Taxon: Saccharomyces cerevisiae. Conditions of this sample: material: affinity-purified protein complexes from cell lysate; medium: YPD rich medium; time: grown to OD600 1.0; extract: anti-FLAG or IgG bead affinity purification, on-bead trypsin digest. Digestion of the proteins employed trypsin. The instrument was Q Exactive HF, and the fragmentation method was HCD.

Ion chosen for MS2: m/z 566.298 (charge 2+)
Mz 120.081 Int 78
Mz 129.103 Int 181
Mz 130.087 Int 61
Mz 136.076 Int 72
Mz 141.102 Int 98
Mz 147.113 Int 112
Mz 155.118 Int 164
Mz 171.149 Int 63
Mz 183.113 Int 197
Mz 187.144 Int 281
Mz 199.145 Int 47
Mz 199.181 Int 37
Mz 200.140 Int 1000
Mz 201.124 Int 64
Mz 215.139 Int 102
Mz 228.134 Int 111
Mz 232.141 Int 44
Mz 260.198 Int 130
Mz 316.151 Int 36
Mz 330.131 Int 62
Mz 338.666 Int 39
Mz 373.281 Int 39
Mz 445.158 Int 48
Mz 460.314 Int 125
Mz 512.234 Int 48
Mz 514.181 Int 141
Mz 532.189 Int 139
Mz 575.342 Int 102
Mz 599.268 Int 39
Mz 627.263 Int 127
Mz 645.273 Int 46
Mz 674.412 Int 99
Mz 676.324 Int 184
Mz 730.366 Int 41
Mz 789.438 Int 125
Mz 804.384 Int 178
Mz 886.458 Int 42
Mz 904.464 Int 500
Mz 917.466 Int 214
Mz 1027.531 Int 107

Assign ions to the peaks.
y1: 147.113
y2: 260.198
y3: 373.281
y4: 460.314
y5: 575.342
y6: 674.412
y7: 789.438
y8: 904.464
b2: 228.134
y1-H2O: 129.103
y1-NH3: 130.087
y8-H2O: 886.458
a2: 200.140
internal SI-H2O: 183.113
internal SI: 201.124
internal DSI: 316.151
internal DDV: 330.131
internal DDVD: 445.158

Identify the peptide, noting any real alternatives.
{"NIDDVDSIIK": 0.99}